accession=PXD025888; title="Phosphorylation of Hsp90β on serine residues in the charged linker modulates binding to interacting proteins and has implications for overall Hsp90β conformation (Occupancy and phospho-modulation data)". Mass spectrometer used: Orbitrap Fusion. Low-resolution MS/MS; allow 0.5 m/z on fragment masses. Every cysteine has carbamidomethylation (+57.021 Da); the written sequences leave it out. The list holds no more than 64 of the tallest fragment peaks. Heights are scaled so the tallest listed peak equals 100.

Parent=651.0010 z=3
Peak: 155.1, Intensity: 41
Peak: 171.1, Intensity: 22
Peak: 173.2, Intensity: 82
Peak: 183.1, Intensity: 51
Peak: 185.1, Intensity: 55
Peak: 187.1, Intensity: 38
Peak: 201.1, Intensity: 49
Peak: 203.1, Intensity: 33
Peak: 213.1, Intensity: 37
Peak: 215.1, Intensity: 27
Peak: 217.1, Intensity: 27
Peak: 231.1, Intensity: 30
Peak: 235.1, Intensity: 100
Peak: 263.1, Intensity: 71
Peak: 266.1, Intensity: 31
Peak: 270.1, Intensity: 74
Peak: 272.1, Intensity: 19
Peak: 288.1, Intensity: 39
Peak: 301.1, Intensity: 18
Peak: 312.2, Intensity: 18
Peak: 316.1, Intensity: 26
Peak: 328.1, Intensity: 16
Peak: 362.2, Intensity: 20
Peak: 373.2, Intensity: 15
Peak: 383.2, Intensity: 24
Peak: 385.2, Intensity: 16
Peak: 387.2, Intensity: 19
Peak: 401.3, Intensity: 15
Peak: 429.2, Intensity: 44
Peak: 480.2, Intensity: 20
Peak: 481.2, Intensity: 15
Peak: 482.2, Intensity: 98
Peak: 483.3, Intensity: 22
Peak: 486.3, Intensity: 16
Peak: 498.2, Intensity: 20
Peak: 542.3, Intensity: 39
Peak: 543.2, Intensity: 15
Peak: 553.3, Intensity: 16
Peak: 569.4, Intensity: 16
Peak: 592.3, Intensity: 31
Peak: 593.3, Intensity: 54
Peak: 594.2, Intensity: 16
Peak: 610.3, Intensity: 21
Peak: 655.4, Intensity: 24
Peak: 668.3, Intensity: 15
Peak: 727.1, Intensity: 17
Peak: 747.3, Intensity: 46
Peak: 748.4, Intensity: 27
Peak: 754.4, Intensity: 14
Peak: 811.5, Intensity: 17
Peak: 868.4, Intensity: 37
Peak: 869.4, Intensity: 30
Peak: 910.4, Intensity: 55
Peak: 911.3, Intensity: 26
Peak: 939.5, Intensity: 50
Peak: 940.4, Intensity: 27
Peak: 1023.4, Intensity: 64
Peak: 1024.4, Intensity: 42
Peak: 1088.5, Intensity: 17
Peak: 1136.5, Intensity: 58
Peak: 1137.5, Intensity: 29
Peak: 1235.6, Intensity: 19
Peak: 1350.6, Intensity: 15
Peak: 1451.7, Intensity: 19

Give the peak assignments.
m/z 155.1: y1 +K(+8.01)
m/z 270.1: y2 +D
m/z 385.2: y3 +D
m/z 482.2: y4 +P
m/z 610.3: y5 +Q
m/z 747.3: y6 +H
m/z 910.4: y7 +Y
m/z 1023.4: y8 +L
m/z 1136.5: y9 +I
m/z 1235.6: y10 +V
m/z 1350.6: y11 +D
m/z 1451.7: y12 +T
m/z 811.5: y14^2 +GL
m/z 201.1: b2 +VT
m/z 387.2: b4 +EG
m/z 301.1: b6^2 +LT
m/z 312.2: b3-H2O
m/z 173.2: a2
m/z 483.3: y4+i
m/z 748.4: y6+i
m/z 911.3: y7+i
m/z 1024.4: y8+i
m/z 1137.5: y9+i

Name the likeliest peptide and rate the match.
1. VTEGLTDVILYHQPDDK(+8.01) [confident]

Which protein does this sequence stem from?
Heterogeneous nuclear ribonucleoprotein Q (SYNCRIP, O60506), residues 266 to 282.

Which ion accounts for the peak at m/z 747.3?
m/z 747.3, ion y6, the last 6 residues (HQPDDK), charge 1+.

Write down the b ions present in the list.
b2, b4 and b6.

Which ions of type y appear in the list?
y1, y2, y3, y4, y5, y6, y7, y8, y9, y10, y11, y12 and y14.